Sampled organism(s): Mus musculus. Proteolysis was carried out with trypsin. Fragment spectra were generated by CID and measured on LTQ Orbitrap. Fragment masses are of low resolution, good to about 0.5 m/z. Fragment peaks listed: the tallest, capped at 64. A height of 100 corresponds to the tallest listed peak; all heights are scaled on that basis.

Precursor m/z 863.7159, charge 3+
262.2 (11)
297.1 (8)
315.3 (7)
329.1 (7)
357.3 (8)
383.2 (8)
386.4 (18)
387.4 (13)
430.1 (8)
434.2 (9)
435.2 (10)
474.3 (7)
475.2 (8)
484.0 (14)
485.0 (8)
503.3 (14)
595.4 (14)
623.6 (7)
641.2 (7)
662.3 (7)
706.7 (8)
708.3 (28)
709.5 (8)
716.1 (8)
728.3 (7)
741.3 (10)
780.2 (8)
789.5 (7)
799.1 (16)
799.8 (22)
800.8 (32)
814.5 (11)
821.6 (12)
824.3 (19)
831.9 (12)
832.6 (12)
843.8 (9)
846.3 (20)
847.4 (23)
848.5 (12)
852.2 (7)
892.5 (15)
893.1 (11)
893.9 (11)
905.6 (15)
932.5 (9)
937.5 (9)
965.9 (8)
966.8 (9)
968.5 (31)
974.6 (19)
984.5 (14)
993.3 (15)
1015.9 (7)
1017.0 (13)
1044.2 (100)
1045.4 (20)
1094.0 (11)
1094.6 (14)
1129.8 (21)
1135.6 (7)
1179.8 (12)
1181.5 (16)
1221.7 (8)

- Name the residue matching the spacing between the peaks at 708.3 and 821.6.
  The peaks are 113.3 apart, matching leucine or isoleucine (L/I) with residue mass 113.1.

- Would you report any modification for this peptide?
  Yes, the peptide carries oxidation on M9 and carbamidomethylation on C20.

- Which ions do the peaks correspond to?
  y2 at 262.2, b4-H2O at 315.3, y4 at 434.2, b6 at 503.3, y6 at 708.3, y6 isotope at 709.5, y13++ at 799.8, y7 at 821.6, y15++ at 892.5, b10 at 905.6, b18-H2O++ at 932.5, y16++ at 965.9, y8 at 968.5, b11-H2O at 974.6, y18++ at 1044.2, y19++ at 1094.0, y21++ at 1179.8

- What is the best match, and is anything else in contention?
  SGSTAVGVM[Oxidation]VSPTHMYFINC[Carbamidomethyl]GDSR
How sure: probable, 90%

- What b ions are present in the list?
  b6 and b10.

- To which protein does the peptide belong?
  Protein phosphatase 1B (Ppm1b, P36993), residues 130 to 153.

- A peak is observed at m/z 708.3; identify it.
  The peak at m/z 708.3 is assigned to y6, which represents the last 6 residues (NCGDSR), charge 1+.

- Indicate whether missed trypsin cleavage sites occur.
  None.